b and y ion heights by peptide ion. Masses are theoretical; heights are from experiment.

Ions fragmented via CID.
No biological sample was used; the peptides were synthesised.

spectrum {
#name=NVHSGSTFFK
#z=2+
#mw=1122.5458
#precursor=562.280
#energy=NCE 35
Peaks
214.119:2 <b(2)>,
248.119:1 <b(5)^2>,
294.181:3 <y(2)>,
315.168:1 <y(5)^2>,
351.178:9 <b(3)>,
387.195:1 <y(7)^2>,
438.210:6 <b(4)>,
441.250:2 <y(3)>,
455.725:100 <y(8)^2>,
489.227:2 <b(9)^2>,
495.231:1 <b(5)>,
505.259:7 <y(9)^2>,
542.297:2 <y(4)>,
582.263:1 <b(6)>,
629.329:3 <y(5)>,
683.311:1 <b(7)>,
686.351:12 <y(6)>,
773.383:33 <y(7)>,
830.379:3 <b(8)>,
910.442:22 <y(8)>,
977.448:5 <b(9)>,
1009.510:1 <y(9)>
}

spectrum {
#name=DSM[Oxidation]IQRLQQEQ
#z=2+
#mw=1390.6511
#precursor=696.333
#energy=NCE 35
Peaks
203.066:1 <b(2)>,
276.119:10 <y(2)>,
350.102:13 <b(3)>,
374.176:1 <b(6)^2>,
401.214:1 <y(6)^2>,
404.178:23 <y(3)>,
430.718:1 <b(7)^2>,
463.186:8 <b(4)>,
465.244:1 <y(7)^2>,
521.786:1 <y(8)^2>,
532.236:24 <y(4)>,
558.777:17 <b(9)^2>,
591.244:11 <b(5)>,
595.303:6 <y(9)^2>,
623.298:39 <b(10)^2>,
638.819:4 <y(10)^2>,
645.320:20 <y(5)>,
747.345:30 <b(6)>,
801.421:27 <y(6)>,
860.429:66 <b(7)>,
929.480:19 <y(7)>,
988.488:100 <b(8)>,
1042.564:8 <y(8)>,
1116.547:60 <b(9)>,
1189.599:1 <y(9)>,
1245.589:38 <b(10)>,
1276.631:1 <y(10)>
}

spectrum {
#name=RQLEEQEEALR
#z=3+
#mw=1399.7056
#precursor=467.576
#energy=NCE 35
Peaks
143.087:1 <b(2)^2>,
175.119:13 <y(1)>,
180.124:1 <y(3)^2>,
199.629:1 <b(3)^2>,
244.645:4 <y(4)^2>,
264.150:6 <b(4)^2>,
285.167:5 <b(2)>,
288.203:17 <y(2)>,
309.166:9 <y(5)^2>,
328.672:23 <b(5)^2>,
359.240:40 <y(3)>,
373.196:31 <y(6)^2>,
392.701:53 <b(6)^2>,
398.251:24 <b(3)>,
437.717:11 <y(7)^2>,
457.222:100 <b(7)^2>,
488.283:67 <y(4)>,
502.238:4 <y(8)^2>,
521.744:48 <b(8)^2>,
527.294:39 <b(4)>,
557.262:25 <b(9)^2>,
558.780:3 <y(9)^2>,
613.804:15 <b(10)^2>,
617.325:68 <y(5)>,
656.336:27 <b(5)>,
745.384:8 <y(6)>,
784.395:13 <b(6)>,
874.427:3 <y(7)>,
913.437:3 <b(7)>,
1003.469:1 <y(8)>,
1113.517:1 <b(9)>
}

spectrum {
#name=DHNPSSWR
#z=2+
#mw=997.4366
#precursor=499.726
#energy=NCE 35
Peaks
175.119:5 <y(1)>,
253.093:66 <b(2)>,
268.135:1 <y(4)^2>,
276.114:1 <b(5)^2>,
316.661:1 <y(5)^2>,
319.630:1 <b(6)^2>,
361.198:1 <y(2)>,
367.136:31 <b(3)>,
442.212:41 <y(7)^2>,
448.230:7 <y(3)>,
464.189:19 <b(4)>,
535.262:4 <y(4)>,
551.221:1 <b(5)>,
632.315:100 <y(5)>,
638.253:1 <b(6)>,
746.358:70 <y(6)>,
824.332:2 <b(7)>,
883.417:1 <y(7)>
}

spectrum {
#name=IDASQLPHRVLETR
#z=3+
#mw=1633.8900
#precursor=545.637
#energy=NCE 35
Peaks
175.119:1 <y(1)>,
203.108:1 <y(3)^2>,
229.118:11 <b(2)>,
276.167:9 <y(2)>,
300.155:3 <b(3)>,
309.184:1 <y(5)^2>,
387.187:3 <b(4)>,
387.235:3 <y(6)^2>,
405.209:2 <y(3)>,
431.725:2 <b(8)^2>,
504.291:39 <y(8)^2>,
509.775:5 <b(9)^2>,
515.246:3 <b(5)>,
518.293:5 <y(4)>,
559.309:2 <b(10)^2>,
560.833:13 <y(9)^2>,
615.851:2 <b(11)^2>,
617.362:2 <y(5)>,
624.862:14 <y(10)^2>,
628.330:3 <b(6)>,
668.378:24 <y(11)^2>,
680.373:14 <b(12)^2>,
703.897:100 <y(12)^2>,
725.383:1 <b(7)>,
730.896:1 <b(13)^2>,
761.410:64 <y(13)^2>,
773.463:1 <y(6)>,
862.442:1 <b(8)>,
910.522:1 <y(7)>,
1007.574:1 <y(8)>,
1018.543:1 <b(9)>,
1120.659:1 <y(9)>
}

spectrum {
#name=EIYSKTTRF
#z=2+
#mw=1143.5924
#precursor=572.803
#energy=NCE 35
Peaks
166.086:1 <y(1)>,
243.134:9 <b(2)>,
311.166:1 <b(5)^2>,
322.187:4 <y(2)>,
326.692:5 <y(5)^2>,
370.208:10 <y(6)^2>,
406.197:3 <b(3)>,
412.213:1 <b(7)^2>,
423.235:15 <y(3)>,
451.740:100 <y(7)^2>,
490.264:67 <b(8)^2>,
493.229:3 <b(4)>,
508.282:28 <y(8)^2>,
524.283:68 <y(4)>,
621.324:7 <b(5)>,
652.378:26 <y(5)>,
722.372:5 <b(6)>,
739.410:47 <y(6)>,
823.420:1 <b(7)>,
902.473:37 <y(7)>,
979.521:1 <b(8)>,
1015.557:1 <y(8)>
}